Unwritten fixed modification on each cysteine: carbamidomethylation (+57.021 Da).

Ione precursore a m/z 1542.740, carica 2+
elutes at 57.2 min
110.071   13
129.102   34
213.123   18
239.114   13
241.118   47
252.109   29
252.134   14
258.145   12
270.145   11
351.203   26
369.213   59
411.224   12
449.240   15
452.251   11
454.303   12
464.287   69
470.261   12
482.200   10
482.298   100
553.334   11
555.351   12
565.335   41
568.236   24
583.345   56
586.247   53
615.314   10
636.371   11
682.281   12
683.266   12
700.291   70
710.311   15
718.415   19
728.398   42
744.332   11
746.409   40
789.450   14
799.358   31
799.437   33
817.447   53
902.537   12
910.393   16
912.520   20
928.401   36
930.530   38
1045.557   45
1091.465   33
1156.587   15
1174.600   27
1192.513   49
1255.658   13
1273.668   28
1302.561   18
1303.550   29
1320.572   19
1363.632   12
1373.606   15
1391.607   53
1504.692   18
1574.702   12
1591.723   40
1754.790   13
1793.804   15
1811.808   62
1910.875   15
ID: (+26.02)-VDKLTYALDEVGYSIAQTYEVNHTEEA (0.90)
Calculated mass: 3083.4611 Da
Matched intensity: 90%
Bonds covered: 21 of 26
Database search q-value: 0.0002
Measured neutral mass: 3083.465 Da
Peak annotations: 482.298 [b4]; 700.291 [y6]; 464.287 [b4-H2O]; 1811.808 [y16]; 369.213 [b3]; 583.345 [b5]; 817.447 [b7]; 1391.607 [y12]; 586.247 [y5]; 1192.513 [y10]; 241.118 [b2]; 1045.557 [b9]; 728.398 [b6-H2O]; 565.335 [b5-H2O]; 1591.723 [y14]; 746.409 [b6]; 930.530 [b8]; 928.401 [y8]; 1091.465 [y9]; 799.437 [b7-H2O]; 799.358 [y7]; 252.109 [int(NH)]; 1303.550 [y11-NH3]; 1273.668 [b11]; 1174.600 [b10]; 351.203 [b3-H2O]; 568.236 [y5-H2O]; 912.520 [b8-H2O]; 1320.572 [y11]; 718.415 [a6]; 1504.692 [y13]; 213.123 [a2]; 1302.561 [y11-H2O]; 910.393 [y8-H2O]; 1910.875 [y17]; 1156.587 [b10-H2O]; 449.240 [int(LTYA)]; 1373.606 [y12-H2O]; 1793.804 [y16-H2O]; 789.450 [a7]; 239.114 [int(HT)]; 1754.790 [y15]; 1255.658 [b11-H2O]; 110.071 [immonium H]; 682.281 [y6-H2O]; 1574.702 [y14-NH3]; 454.303 [a4]; 683.266 [y6-NH3]; 555.351 [a5]; 902.537 [a8]; 744.332 [y13-NH3^2]; 482.200 [int(NHTE)]

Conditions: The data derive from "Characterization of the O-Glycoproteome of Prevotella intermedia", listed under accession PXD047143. This sample is of Prevotella intermedia ATCC 25611 = DSM 20706 origin. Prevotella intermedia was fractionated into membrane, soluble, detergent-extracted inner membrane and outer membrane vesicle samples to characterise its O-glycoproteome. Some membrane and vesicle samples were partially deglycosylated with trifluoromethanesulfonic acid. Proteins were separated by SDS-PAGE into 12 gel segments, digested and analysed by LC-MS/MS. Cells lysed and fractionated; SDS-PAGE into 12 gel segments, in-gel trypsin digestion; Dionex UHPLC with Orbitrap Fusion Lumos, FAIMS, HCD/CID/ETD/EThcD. Sample conditions: strain: ATCC 25611. Peptides were generated by digestion with trypsin. Measurements were performed with Orbitrap Fusion Lumos as the instrument.